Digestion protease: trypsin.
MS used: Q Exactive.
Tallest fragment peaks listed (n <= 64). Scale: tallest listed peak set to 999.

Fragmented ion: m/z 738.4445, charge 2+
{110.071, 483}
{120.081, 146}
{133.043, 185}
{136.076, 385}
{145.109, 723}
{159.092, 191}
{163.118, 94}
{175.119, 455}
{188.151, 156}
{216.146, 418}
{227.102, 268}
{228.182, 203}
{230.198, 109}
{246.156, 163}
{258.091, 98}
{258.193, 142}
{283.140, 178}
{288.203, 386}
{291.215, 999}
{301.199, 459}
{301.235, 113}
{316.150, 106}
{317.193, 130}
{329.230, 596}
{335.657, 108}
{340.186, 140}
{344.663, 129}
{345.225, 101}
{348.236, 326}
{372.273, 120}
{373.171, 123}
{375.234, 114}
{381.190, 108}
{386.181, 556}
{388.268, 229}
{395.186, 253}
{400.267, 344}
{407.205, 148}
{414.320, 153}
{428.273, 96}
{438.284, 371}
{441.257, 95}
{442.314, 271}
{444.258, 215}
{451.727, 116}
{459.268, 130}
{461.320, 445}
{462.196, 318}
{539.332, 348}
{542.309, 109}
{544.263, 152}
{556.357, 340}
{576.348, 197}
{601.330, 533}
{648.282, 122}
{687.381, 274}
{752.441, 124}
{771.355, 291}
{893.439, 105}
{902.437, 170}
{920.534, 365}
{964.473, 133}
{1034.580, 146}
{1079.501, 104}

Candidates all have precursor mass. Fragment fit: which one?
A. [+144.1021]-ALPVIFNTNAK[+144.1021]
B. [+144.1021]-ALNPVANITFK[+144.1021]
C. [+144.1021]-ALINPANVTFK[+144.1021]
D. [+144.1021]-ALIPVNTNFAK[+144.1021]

C, sequence [+144.1021]-ALINPANVTFK[+144.1021]. Tally of matched b and y ions: 3 for A, 5 for B, 10 for C and 5 for D.

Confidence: confident
Fragment annotation: 120.08 is Imm-F, 145.11 is whole tag, 188.15 is a1, 216.15 is b1, 283.14 is internal NPA, 291.22 is y1, 301.24 is a2, 329.23 is b2, 414.32 is a3, 438.28 is y2, 442.31 is b3, 539.33 is y3, 556.36 is b4, 752.44 is y5, 920.53 is y7, 1034.58 is y8